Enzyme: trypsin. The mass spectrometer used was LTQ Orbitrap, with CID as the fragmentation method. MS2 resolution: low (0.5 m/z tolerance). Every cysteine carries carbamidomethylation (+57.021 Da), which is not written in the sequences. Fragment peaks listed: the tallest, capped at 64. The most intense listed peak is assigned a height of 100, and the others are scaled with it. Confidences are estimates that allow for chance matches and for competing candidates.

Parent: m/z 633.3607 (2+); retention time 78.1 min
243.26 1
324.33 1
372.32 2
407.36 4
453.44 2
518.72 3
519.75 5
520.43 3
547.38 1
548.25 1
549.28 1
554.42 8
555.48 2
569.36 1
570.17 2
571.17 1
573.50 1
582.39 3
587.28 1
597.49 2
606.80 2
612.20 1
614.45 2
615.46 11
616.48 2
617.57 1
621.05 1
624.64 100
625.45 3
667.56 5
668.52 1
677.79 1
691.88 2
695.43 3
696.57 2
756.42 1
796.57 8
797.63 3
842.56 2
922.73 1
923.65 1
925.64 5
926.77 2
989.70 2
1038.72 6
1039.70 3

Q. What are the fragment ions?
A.
407.36 → y(3)
554.42 → y(4)
667.56 → y(5)
796.57 → y(6)
925.64 → y(7)
1038.72 → y(8)
582.39 → b(5)-NH3
695.43 → b(6)-NH3
624.64 → prec-H2O++
555.48 → y(4) 13C
668.52 → y(5) 13C
696.57 → b(6)-NH3 13C
797.63 → y(6) 13C
926.77 → y(7) 13C
1039.70 → y(8) 13C

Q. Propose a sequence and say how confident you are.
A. QVLEEIFFLK - confident

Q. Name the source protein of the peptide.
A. Serine/threonine-protein kinase SMG1 (Smg1, Q8BKX6), residues 3013 to 3022.

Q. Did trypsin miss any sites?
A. Missed sites: 0.

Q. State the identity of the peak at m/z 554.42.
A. m/z 554.42 is labelled y(4), which refers to the last 4 residues (FFLK), charge 1+.

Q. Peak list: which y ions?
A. y3, y4, y5, y6, y7 and y8.